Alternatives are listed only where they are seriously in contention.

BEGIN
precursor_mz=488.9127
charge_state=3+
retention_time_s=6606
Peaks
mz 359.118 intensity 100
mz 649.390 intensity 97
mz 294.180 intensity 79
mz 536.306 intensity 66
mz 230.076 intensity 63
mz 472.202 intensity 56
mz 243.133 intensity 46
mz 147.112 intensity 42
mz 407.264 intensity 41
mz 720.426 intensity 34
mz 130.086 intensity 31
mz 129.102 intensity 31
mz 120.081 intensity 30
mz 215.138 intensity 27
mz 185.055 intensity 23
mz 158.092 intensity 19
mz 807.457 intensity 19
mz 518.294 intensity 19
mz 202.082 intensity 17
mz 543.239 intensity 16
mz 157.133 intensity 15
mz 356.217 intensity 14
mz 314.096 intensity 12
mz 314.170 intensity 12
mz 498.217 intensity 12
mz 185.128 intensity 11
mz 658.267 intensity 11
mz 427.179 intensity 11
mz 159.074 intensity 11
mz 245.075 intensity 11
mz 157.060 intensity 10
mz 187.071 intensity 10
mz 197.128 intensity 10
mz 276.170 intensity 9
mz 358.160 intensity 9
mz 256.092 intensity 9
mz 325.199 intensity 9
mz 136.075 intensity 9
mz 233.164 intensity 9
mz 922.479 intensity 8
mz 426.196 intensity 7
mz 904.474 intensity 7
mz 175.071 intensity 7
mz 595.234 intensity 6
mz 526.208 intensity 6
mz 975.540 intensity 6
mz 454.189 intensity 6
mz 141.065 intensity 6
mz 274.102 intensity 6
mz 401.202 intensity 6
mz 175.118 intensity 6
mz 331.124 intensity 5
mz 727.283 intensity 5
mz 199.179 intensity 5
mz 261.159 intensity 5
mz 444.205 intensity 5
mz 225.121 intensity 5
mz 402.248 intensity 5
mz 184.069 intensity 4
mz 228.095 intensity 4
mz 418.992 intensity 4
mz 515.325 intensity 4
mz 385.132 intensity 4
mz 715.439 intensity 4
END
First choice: (+57.02)-GDELADSALEIFK
ID confidence: 75%
Also possible: something else (25%)
Observed mass: 1463.716 Da
Fragment assignments: [(120.081, "imm F"), (129.102, "y1-H2O+"), (130.086, "y1-NH3+"), (141.065, "int(SA-H2O)"), (147.112, "y1+"), (157.133, "int(LA-CO)"), (159.074, "int(SA)"), (185.128, "int(LA)"), (187.071, "int(AD)"), (202.082, "a2+"), (215.138, "int(EL-CO)"), (225.121, "int(EL-H2O)"), (230.076, "b2+"), (233.164, "int(IF-CO)"), (243.133, "int(EL)"), (245.075, "int(DE)"), (256.092, "int(ADS-H2O)"), (261.159, "int(IF)"), (274.102, "int(ADS)"), (276.170, "y2-H2O+"), (294.180, "y2+"), (314.170, "int(ELA)"), (325.199, "y5++"), (331.124, "a3+"), (356.217, "int(LEI)"), (358.160, "int(DEL)"), (359.118, "b3+"), (401.202, "int(SALE)"), (407.264, "y3+"), (444.205, "a4+"), (454.189, "b4-H2O+"), (472.202, "b4+"), (518.294, "y4-H2O+"), (536.306, "y4+"), (543.239, "b5+"), (649.390, "y5+"), (658.267, "b6+"), (720.426, "y6+"), (727.283, "b7-H2O+"), (807.457, "y7+"), (904.474, "y8-H2O+"), (922.479, "y8+")]

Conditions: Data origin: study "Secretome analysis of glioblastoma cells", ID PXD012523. The sample was sourced from Homo sapiens. Recorded for this sample: strain: LN308 glioblastoma cell line; material: conditioned medium (secretome); medium: serum-free DMEM; extract: ethanol-precipitated proteins, tryptic digest. Digestion enzyme: trypsin. MS/MS acquired on Q Exactive.